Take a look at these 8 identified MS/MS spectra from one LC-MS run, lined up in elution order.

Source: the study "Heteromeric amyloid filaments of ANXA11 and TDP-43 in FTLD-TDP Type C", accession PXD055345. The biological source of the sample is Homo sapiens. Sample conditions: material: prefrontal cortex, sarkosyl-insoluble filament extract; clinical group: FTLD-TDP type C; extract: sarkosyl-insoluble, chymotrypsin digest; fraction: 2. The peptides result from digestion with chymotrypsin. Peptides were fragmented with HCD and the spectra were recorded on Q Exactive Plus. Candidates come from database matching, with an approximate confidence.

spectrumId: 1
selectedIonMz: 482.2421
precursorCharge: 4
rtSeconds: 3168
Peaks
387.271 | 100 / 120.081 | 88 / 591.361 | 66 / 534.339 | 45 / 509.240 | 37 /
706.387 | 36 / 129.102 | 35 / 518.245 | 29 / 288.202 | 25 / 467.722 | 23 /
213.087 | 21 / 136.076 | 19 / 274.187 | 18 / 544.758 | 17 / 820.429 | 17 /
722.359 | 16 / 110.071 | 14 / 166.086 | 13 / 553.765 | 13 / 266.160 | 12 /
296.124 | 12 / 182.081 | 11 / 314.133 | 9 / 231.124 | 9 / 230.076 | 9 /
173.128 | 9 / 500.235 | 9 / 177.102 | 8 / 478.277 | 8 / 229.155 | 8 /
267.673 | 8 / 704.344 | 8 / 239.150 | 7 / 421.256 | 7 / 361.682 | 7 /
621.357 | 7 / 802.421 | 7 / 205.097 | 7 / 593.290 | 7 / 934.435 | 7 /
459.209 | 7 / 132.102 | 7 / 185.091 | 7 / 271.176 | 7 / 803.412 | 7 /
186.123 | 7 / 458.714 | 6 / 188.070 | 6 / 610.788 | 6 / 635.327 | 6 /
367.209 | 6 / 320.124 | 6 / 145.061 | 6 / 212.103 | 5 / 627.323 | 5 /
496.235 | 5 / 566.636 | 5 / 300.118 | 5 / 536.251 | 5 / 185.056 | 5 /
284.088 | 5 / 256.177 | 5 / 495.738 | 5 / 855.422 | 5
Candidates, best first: {"KHTGPNSPDTANDGFVRL": 0.99}
Mods: none | Elemental formula: C82H128N26O28 | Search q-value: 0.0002
Labelled peaks: imm. H (110.071), imm. F (120.081), y1 (132.102), internal GF-CO (177.102), internal SP (185.091), internal GF (205.097), internal PN (212.103), internal PD (213.087), internal ND (230.076), internal VR (256.177), b2 (266.160), y4²⁺ (267.673), y2-NH3 (271.176), y2 (288.202), internal PDT-H2O (296.124), internal SPD (300.118), internal PDT (314.133), internal DGF (320.124), b7²⁺ (361.682), b3 (367.209), y3 (387.271), b9-H2O²⁺ (458.714), b9-NH3²⁺ (459.209), b9²⁺ (467.722), b10-H2O²⁺ (509.240), b10²⁺ (518.245), y4 (534.339), b11-H2O²⁺ (544.758), b11²⁺ (553.765), y5 (591.361), b12²⁺ (610.788), b6 (635.327), b7-H2O (704.344), y6 (706.387), b7 (722.359), y7-H2O (802.421), y7 (820.429), b9 (934.435)

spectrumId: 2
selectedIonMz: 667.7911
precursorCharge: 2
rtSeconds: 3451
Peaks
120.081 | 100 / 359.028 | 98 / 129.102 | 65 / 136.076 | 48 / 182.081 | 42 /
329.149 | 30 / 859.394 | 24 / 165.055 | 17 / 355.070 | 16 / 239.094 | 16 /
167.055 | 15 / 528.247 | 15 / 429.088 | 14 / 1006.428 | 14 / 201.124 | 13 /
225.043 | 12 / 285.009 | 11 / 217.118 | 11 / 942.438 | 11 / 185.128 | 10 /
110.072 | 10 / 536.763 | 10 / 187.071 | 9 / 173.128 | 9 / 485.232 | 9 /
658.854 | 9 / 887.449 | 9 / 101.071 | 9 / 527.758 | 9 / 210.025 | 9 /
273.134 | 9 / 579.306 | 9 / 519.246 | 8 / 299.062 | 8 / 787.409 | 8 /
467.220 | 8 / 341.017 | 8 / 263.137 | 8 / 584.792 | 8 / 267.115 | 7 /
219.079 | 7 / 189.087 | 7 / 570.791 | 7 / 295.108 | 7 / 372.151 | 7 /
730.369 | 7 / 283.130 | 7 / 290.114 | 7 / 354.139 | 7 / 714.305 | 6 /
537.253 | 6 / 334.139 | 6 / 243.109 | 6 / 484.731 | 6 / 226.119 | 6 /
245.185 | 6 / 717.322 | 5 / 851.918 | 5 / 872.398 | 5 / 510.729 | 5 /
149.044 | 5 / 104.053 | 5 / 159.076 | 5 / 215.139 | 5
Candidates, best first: {"VKEMNDAAM(ox)FY": 0.90}
Mods: oxidation on M9 | Elemental formula: C58H87N13O19S2 | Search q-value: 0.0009
Labelled peaks: imm. M (104.053), imm. F (120.081), imm. Y (136.076), y1 (182.081), internal AAM(ox) (290.114), y2 (329.149), internal NDAA (372.151), b6 (717.322), b8 (859.394), b9-CH4SO (942.438), b9 (1006.428)

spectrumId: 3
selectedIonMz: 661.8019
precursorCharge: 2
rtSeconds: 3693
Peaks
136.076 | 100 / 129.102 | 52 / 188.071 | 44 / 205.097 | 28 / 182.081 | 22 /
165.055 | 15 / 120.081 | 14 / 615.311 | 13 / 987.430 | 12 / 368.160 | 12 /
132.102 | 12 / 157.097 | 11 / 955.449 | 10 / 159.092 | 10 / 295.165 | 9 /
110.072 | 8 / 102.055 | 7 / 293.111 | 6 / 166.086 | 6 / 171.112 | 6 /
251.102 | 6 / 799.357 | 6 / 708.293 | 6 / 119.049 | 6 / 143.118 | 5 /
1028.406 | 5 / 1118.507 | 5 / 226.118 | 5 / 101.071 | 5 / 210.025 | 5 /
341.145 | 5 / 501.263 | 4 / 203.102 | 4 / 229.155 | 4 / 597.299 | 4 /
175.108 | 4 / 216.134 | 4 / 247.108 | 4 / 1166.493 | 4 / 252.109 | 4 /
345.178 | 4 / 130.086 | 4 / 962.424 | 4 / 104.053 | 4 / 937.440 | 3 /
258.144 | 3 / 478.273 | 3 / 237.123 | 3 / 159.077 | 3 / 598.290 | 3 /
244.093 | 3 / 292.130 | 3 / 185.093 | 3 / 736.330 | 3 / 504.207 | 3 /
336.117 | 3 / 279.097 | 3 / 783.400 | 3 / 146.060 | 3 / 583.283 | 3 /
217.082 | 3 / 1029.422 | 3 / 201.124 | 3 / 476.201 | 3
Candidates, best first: {"GVTDKNPAGDYW": 0.99}
Mods: none | Elemental formula: C59H83N15O20 | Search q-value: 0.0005
Labelled peaks: a2 (129.102), imm. Y (136.076), b2 (157.097), imm. W (159.092), internal VT (201.124), y1 (205.097), internal TD (217.082), internal PAG (226.118), internal AGD (244.093), internal DY-CO (251.102), b3 (258.144), internal DY (279.097), internal GDY (336.117), internal PAGD (341.145), internal TDK (345.178), y2 (368.160), b5 (501.263), internal PAGDY (504.207), b6-H2O (597.299), b6-NH3 (598.290), b6 (615.311), y6 (708.293), b8 (783.400), b10-H2O (937.440), b10 (955.449), b11 (1118.507), y10 (1166.493)

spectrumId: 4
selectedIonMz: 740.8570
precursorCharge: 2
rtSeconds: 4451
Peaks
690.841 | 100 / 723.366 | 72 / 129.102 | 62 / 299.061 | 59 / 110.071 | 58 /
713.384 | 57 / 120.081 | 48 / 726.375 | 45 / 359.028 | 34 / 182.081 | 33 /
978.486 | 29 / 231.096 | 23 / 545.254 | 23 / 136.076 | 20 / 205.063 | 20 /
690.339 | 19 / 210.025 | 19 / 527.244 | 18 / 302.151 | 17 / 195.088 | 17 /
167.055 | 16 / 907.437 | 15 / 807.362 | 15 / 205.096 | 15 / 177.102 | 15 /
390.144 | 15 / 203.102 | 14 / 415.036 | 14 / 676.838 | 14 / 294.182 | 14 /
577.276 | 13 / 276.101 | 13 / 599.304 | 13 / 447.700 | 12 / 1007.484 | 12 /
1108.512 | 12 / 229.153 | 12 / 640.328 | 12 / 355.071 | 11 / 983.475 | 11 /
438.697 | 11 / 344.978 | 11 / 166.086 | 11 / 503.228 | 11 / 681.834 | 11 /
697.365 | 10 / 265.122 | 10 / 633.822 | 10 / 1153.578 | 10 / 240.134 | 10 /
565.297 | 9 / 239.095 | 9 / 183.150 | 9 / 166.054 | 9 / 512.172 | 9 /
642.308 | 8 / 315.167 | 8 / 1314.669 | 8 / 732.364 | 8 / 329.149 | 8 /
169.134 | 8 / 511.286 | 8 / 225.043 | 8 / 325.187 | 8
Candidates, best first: {"M(ox)GANIANEVAAEKF": 0.90}
Mods: oxidation on M1 | Elemental formula: C63H101N17O22S | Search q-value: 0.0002
Labelled peaks: imm. F (120.081), y1 (166.086), b2 (205.063), b3 (276.101), y2 (294.182), b4 (390.144), b5 (503.228), y5 (565.297), y9 (978.486)

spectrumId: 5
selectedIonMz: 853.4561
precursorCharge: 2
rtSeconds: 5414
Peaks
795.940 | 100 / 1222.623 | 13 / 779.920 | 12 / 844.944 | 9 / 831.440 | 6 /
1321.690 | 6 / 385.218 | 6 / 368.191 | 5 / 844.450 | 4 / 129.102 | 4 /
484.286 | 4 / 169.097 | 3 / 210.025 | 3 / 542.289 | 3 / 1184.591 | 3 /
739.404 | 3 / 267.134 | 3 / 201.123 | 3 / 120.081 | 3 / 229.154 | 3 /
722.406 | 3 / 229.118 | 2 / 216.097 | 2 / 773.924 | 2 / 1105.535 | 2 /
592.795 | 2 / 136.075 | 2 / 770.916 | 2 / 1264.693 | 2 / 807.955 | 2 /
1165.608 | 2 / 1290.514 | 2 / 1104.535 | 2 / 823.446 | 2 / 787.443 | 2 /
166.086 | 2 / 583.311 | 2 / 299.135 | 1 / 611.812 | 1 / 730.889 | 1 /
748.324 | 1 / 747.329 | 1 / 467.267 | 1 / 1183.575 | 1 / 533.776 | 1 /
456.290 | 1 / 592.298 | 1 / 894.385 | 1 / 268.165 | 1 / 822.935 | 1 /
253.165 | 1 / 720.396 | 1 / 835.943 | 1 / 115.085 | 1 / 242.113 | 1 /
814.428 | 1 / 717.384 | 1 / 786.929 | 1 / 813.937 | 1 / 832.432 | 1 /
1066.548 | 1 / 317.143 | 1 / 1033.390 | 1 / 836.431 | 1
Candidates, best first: {"DLRVPSC(cam)VRVVGTTF": 0.99}
Mods: carbamidomethylation on C7 | Elemental formula: C74H124N22O22S | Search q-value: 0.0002
Labelled peaks: imm. F (120.081), y1 (166.086), a2 (201.123), b2 (229.118), y2 (267.134), b3-NH3 (368.191), b3 (385.218), a4 (456.290), b4 (484.286), b9-NH3²⁺ (533.776), b9²⁺ (542.289), b10-NH3²⁺ (583.311), y11²⁺ (611.812), b13²⁺ (720.396), y13-NH3²⁺ (730.889), y13²⁺ (739.404), b14²⁺ (770.916), y14-H2O²⁺ (786.929), y14²⁺ (795.940), parent-H2O²⁺ (844.450), parent-NH3²⁺ (844.944), b9-NH3 (1066.548), b10-NH3 (1165.608), y11 (1222.623), y12 (1321.690)

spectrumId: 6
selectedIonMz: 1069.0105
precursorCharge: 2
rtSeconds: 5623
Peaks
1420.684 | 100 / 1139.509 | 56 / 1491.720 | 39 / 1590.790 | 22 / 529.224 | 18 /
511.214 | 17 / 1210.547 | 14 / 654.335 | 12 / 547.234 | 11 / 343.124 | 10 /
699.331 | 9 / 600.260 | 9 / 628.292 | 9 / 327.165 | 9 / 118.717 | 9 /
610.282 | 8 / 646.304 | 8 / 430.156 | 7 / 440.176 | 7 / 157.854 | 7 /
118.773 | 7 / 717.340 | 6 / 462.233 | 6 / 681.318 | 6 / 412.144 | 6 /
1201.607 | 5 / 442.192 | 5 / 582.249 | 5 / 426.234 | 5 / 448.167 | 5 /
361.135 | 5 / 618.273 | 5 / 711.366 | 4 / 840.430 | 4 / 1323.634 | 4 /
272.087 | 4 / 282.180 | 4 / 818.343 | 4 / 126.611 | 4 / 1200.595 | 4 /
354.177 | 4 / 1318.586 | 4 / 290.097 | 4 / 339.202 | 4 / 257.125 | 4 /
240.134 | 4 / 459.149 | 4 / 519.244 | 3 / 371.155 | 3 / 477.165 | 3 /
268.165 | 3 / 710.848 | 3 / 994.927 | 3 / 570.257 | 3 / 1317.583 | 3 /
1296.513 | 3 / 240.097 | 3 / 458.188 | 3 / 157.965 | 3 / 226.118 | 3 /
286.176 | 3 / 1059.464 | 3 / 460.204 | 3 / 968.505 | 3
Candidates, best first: {"SDSASVVAPLAPGSEDNFARF": 0.99}
Mods: none | Elemental formula: C93H141N25O33 | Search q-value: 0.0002
Labelled peaks: internal APG (226.118), internal VAP (268.165), b3-H2O (272.087), internal APL (282.180), internal SVV (286.176), b3 (290.097), internal LAPG (339.202), b4-H2O (343.124), b4 (361.135), internal PGSE (371.155), b5-H2O (430.156), b5 (448.167), a6 (519.244), b6-H2O (529.224), b6 (547.234), y10²⁺ (570.257), b7-H2O (628.292), b7 (646.304), y5 (654.335), b8-H2O (699.331), y13²⁺ (710.848), b8 (717.340), y10 (1139.509), y11 (1210.547), y12 (1323.634), y13 (1420.684), y14 (1491.720), y15 (1590.790)

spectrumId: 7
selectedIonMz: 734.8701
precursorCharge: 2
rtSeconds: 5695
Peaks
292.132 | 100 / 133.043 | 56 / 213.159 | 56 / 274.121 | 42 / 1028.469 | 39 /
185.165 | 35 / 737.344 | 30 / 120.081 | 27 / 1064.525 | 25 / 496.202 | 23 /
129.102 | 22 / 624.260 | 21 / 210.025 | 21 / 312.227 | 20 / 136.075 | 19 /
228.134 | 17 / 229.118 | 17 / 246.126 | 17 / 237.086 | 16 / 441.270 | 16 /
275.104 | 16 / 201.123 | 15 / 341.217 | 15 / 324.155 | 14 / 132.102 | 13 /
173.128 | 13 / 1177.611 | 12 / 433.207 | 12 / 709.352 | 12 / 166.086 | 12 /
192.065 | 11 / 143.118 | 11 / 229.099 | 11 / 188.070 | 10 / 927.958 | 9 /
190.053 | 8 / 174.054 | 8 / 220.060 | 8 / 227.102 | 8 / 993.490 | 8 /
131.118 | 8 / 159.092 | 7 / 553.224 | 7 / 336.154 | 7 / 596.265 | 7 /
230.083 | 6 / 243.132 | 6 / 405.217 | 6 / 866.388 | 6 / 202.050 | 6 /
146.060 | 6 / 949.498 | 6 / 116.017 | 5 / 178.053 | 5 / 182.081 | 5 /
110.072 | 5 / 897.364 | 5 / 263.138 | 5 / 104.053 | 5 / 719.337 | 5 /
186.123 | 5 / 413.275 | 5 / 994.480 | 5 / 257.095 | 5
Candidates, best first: {"LVVEPPEGDGALC(cam)L": 0.99}
Mods: carbamidomethylation on C13 | Elemental formula: C64H105N15O22S | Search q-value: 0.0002
Labelled peaks: y1 (132.102), imm. C(cam) (133.043), a2 (185.165), b2 (213.159), y2-H2O (274.121), y2 (292.132), b3 (312.227), internal EPP (324.155), y3 (405.217), a4 (413.275), b4 (441.270), internal PPEGD (496.202), internal PPEGDG (553.224), b10 (993.490), y10 (1028.469), b11 (1064.525), b12 (1177.611)

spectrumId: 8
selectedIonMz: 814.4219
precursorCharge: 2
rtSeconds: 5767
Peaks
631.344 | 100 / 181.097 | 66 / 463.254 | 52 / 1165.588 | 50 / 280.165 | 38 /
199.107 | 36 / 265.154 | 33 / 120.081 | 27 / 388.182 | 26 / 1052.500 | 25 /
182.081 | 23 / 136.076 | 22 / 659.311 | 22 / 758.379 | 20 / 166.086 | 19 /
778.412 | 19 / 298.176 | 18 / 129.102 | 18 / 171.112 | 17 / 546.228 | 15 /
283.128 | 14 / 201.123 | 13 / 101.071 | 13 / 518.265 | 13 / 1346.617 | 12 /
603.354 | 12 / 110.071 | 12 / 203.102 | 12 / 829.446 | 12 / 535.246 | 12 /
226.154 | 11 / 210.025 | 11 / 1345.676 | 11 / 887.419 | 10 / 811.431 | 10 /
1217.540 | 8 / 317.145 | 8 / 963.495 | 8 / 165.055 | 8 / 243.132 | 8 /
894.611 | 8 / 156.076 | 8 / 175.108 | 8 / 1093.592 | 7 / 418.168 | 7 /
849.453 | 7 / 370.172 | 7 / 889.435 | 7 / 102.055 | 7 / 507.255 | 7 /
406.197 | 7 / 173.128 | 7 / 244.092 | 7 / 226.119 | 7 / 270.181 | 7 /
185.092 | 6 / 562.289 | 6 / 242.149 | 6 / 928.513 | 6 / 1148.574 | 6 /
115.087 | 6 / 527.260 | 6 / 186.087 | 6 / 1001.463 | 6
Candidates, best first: {"TTNAFPKEYIPTVF": 0.99}
Mods: none | Elemental formula: C78H114N16O22 | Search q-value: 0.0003
Labelled peaks: imm. E (102.055), imm. F (120.081), imm. Y (136.076), y1 (166.086), a2 (175.108), b2-H2O (185.092), b2 (203.102), y2 (265.154), internal PTV-H2O (280.165), internal PTV (298.176), b3 (317.145), b4-H2O (370.172), b4 (388.182), internal EYI (406.197), y4 (463.254), a5 (507.255), b5 (535.246), internal PKEYI (631.344), b8 (889.435), b9 (1052.500), y9 (1093.592), b10 (1165.588), b12-H2O (1345.676)